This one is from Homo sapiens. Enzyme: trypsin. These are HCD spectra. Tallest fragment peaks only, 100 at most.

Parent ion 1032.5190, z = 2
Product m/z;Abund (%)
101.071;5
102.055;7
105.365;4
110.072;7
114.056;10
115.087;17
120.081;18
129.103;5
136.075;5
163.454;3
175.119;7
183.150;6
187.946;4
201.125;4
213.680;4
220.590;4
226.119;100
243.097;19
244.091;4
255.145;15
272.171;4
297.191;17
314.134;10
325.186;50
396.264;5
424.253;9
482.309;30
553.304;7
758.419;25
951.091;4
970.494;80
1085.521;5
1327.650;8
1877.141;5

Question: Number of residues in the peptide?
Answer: Length: 18 residues.

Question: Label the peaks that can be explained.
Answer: 175.12: y_1, 272.17: y_2, 482.31: y_4, 758.42: y_6, 970.49: y_8, 1085.52: y_9, 1327.65: y_11, 114.06: b_1, 243.10: b_2, 314.13: b_3, 255.15: y_2-NH3, 226.12: int(PQ), 325.19: int(PQV), 424.25: int(PQVV), 101.07: Imm-Q, 102.06: Imm-E, 120.08: Imm-F

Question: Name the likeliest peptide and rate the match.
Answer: {"(ac)-AEAPQVVEIDPDFEPLPR": "firm"}

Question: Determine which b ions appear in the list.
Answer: b1, b2 and b3.